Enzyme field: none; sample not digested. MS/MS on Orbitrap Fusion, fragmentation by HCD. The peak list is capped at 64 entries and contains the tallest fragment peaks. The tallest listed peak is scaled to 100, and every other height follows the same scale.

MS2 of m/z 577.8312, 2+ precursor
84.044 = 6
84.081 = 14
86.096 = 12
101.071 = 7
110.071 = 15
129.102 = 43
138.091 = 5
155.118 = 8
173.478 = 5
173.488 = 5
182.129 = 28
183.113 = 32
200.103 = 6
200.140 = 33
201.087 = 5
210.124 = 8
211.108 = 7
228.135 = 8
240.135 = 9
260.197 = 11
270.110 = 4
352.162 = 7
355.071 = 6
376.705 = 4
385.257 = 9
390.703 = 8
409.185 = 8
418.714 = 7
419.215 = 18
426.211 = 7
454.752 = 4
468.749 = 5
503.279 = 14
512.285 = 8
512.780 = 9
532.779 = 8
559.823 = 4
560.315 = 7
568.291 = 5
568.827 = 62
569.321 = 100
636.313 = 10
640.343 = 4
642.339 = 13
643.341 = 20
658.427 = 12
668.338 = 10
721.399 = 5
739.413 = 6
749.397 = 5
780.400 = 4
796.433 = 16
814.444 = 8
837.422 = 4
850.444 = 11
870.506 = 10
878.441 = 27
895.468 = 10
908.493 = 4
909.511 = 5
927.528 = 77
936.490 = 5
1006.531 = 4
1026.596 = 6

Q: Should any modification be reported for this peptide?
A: No, none to report.

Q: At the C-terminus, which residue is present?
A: Residue: leucine or isoleucine (L/I).

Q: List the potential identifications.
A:
1. QVGPDRLEKL [0.99]

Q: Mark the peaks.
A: precursor-NH3^2+ = 569.32; y8 = 927.53; precursor-H2O^2+ = 568.83; a2 = 200.14; b8-NH3 = 878.44; imm(K-NH3) = 84.08; b9-H2O^2+ = 503.28; imm(L/I) = 86.10; y5 = 658.43; y2 = 260.20; y7 = 870.51; b6-NH3 = 636.31; b8 = 895.47; b2 = 228.14; b2-H2O = 210.12; b9^2+ = 512.29; a1 = 101.07; internal GPDR = 426.21; b2-NH3 = 211.11; internal PDRLEK = 739.41; imm(E-H2O) = 84.04; y9 = 1026.60; b7-NH3 = 749.40; y8-H2O = 909.51; b9-NH3 = 1006.53; internal GPD = 270.11

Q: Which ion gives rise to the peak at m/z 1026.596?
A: The peak at m/z 1026.596 comes from y9, that is, the last 9 residues (VGPDRLEKL), charge 1+.

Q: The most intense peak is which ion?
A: The m/z 569.321 peak is precursor-NH3^2+, meaning the whole peptide after loss of ammonia.

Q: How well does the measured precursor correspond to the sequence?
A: m/z (calc) = 577.8300; error = +2.0 ppm.

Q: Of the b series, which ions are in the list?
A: b2, b8 and b9.